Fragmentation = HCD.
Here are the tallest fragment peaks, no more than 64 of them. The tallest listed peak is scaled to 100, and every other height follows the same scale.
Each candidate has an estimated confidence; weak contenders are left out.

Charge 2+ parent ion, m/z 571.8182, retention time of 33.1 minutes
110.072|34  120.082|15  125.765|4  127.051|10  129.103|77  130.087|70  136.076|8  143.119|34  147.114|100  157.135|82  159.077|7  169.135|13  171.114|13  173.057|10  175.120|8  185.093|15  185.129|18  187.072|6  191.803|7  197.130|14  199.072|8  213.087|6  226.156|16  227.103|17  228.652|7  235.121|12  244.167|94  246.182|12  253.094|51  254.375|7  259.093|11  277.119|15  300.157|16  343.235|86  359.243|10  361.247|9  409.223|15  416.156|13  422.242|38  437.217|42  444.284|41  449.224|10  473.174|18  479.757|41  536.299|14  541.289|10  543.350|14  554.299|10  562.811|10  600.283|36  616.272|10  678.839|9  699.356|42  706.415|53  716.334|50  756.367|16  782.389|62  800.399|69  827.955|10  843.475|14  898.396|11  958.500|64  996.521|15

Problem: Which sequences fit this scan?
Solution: AIDHYVTPVK [0.99]

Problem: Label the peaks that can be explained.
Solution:
147.11	y1
246.18	y2
343.24	y3
444.28	y4
543.35	y5
706.42	y6
843.48	y7
422.24	y7^2
958.50	y8
479.76	y8^2
536.30	y9^2
185.13	b2
300.16	b3
437.22	b4
600.28	b5
699.36	b6
800.40	b7
449.22	b8^2
996.52	b9
129.10	y1-18
130.09	y1-17
782.39	b7-18
157.14	a2
409.22	a4
562.81	parent-18^2
169.14	internal-PV-28
197.13	internal-PV
253.09	internal-DH
416.16	internal-DHY
110.07	immonium H
136.08	immonium Y